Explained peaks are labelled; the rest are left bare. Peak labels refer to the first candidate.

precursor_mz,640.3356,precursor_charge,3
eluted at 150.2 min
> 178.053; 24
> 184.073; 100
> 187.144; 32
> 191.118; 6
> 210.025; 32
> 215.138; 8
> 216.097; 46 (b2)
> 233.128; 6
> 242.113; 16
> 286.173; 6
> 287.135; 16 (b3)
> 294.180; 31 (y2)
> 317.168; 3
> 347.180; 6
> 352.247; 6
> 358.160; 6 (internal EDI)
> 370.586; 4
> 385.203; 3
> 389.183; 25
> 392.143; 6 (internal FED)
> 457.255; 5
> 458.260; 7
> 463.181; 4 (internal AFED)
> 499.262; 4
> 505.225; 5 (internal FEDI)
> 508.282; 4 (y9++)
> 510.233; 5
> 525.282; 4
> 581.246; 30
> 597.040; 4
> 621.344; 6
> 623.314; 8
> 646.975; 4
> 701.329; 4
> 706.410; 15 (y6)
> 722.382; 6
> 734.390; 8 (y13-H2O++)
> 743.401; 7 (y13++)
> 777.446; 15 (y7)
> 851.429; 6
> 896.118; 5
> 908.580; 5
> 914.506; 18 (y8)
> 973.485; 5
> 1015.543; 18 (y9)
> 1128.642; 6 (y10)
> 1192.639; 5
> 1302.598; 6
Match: TNAFEDILTHAAELVFK
Reliability: secure, 99%
Mods: none | Chemical formula: C88H135N21O27 | Theoretical neutral mass: 1917.9836 Da | Mass error: +0.7 ppm | Bonds covered: 9 of 16 | Protein: Apolipoprotein B-100 isoform X1 (apobb.1, A0A1S3M8X5) | Location: 1513-1529 | Organism: Salmo salar | Peptide ends: one end was not made by the enzyme

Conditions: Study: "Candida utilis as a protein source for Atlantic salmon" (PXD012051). The specimen is from Salmo salar. Conditions of this sample: material: blood plasma. Protein digestion was performed with trypsin. These spectra were measured on Q Exactive.